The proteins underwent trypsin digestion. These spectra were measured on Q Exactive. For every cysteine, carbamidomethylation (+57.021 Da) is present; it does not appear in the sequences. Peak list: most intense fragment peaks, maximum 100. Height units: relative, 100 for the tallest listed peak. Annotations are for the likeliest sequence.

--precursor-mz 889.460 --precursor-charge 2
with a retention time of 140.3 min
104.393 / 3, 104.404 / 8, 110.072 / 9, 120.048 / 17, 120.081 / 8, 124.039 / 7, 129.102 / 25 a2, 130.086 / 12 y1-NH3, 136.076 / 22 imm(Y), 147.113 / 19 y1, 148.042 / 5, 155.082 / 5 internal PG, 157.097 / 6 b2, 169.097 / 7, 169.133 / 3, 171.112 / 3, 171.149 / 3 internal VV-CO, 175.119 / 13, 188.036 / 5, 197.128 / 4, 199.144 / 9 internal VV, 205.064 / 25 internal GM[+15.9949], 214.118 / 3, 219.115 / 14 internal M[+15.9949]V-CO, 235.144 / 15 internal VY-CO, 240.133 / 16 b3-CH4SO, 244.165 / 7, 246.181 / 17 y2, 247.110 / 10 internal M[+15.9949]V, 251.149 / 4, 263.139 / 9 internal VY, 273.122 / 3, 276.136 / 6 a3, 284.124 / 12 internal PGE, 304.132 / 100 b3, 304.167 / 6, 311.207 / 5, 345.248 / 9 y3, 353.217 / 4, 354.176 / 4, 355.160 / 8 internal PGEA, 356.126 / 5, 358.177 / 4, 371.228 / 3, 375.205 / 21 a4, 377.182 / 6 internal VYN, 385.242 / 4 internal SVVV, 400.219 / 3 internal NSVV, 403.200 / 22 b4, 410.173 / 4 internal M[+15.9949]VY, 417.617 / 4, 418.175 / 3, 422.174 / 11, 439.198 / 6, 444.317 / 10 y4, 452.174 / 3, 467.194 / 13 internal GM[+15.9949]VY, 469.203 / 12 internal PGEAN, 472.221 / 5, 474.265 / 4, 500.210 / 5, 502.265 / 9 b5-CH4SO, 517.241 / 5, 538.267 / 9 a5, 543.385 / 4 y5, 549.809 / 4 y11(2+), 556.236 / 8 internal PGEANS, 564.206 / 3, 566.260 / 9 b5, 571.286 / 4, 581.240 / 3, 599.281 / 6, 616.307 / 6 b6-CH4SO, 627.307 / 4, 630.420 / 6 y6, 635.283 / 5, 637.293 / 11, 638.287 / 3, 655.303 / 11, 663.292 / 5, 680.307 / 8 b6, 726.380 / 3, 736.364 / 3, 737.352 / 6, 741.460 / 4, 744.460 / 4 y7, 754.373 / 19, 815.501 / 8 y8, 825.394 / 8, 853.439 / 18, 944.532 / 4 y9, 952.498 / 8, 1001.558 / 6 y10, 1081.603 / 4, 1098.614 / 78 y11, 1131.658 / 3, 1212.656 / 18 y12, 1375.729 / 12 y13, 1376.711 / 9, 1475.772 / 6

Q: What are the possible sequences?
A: VGM[+15.9949]VYNPGEANSVVVVK, probability 99%

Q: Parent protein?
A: Oligopeptide ABC transporter, oligopeptide-binding protein (L490_3203, A0ABR4RC59), residues 164 to 180.

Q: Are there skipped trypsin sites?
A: None.

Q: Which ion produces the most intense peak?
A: The peak at m/z 304.132 belongs to b3, i.e. the first 3 residues (VGM), charge 1+.

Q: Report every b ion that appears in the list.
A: b2, b3, b4, b5 and b6.